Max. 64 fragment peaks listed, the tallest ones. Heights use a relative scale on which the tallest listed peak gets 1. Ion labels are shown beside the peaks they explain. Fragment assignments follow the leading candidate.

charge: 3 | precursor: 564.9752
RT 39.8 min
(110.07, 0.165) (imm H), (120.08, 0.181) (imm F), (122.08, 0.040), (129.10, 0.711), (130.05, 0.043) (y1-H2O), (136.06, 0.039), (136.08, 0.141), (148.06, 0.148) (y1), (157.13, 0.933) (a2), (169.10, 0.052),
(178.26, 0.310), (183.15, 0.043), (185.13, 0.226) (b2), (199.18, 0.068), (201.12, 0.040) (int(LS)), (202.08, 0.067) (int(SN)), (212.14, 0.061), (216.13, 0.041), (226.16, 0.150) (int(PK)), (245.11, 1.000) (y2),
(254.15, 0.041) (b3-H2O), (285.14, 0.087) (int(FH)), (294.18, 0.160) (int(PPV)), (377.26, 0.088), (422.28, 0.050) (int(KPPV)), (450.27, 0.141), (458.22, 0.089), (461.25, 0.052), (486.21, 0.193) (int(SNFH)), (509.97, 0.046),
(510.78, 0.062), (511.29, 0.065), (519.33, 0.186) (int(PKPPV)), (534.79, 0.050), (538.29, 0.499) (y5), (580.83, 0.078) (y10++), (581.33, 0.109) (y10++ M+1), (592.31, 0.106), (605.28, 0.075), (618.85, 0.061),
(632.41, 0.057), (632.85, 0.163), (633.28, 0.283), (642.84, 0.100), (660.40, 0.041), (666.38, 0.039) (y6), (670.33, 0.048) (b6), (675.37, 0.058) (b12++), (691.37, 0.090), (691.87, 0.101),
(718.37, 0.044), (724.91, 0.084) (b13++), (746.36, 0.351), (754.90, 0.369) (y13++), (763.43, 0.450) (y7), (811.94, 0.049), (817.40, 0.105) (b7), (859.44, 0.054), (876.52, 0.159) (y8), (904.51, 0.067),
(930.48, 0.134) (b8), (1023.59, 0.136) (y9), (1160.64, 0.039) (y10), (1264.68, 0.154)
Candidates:
#1 ALSNFHFIPKPPVPE, very strong
Mods: none
Molecular formula: C82H121N19O20
Monoisotopic mass: 1691.9035 Da
Share of listed intensity explained: 61%
Bond coverage: 10 of 14
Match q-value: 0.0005
Source protein: U3 small nucleolar ribonucleoprotein protein MPP10 (MPHOSPH10, O00566)
Protein positions: 509-523
Protein's organism: Homo sapiens
Neutral mass: 1691.904 Da
Peptide ends: one end was not made by the enzyme
Order not shown by the fragments: A1-L2, S3-F5

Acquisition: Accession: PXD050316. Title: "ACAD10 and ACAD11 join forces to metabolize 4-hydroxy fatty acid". Taxonomy: Homo sapiens. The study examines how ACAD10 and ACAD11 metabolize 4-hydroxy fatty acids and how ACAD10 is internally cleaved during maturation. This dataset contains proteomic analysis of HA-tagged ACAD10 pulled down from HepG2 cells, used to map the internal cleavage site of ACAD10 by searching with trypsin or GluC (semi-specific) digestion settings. Sample details: material: cell lysate affinity pull-down; extract: anti-HA pull-down. Digestion: Glu-C. Spectra were recorded on Orbitrap Fusion Lumos using HCD fragmentation.